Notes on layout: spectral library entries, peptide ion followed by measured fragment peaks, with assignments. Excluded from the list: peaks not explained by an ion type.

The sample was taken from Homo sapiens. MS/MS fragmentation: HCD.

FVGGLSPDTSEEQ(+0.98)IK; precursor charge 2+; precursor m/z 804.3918
147.113	16	y1
173.128	24	internal-LS-CO
201.123	23	internal-LS
213.086	13	internal-PD
219.149	60	a2
228.134	17	internal-GGL
247.144	18	b2
260.196	19	y2
304.165	12	b3
315.165	10	internal-GGLS
361.188	13	b4
524.245	14	y9(2+)
672.315	10	y13-H2O(2+)
795.378	10	parent-H2O(2+)
835.401	19	y7
1047.482	100	y9
1134.517	64	y10
1247.607	19	y11
1304.623	9	y12
1343.616	9	y13-H2O
1361.647	62	y13
Reliability: 0.99

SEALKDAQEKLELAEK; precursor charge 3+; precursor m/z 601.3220
129.102	100	y1-H2O
130.086	23	y1-NH3
147.113	42	y1
157.134	10	internal-AL-CO
185.129	9	internal-AL
189.087	56	a2
215.139	10	internal-LE-CO
217.082	80	b2
242.186	9	internal-LK
243.134	10	internal-LE
258.145	21	y2-H2O
276.156	17	y2
288.119	45	b3
347.192	17	y3
428.251	9	internal-ALKD
460.276	17	y4
529.302	11	b5
579.823	11	y10(2+)
589.318	17	y5
637.334	15	y11(2+)
644.323	10	b6
701.383	37	y12(2+)
702.402	28	y6
757.926	13	y13(2+)
793.443	25	y14(2+)
830.495	10	y7
959.541	14	y8
1273.663	15	y11
Reliability: 0.99

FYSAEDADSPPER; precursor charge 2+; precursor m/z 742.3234
120.081	38	immonium F
136.076	44	immonium Y
175.119	8	y1
283.145	97	a2
304.164	5	y2
311.140	25	b2
398.172	8	b3
498.268	62	y4
585.302	58	y5
700.325	19	y6
771.366	29	y7
886.389	36	y8
1015.439	25	y9
1086.473	25	y10
1173.503	100	y11
Reliability: 0.99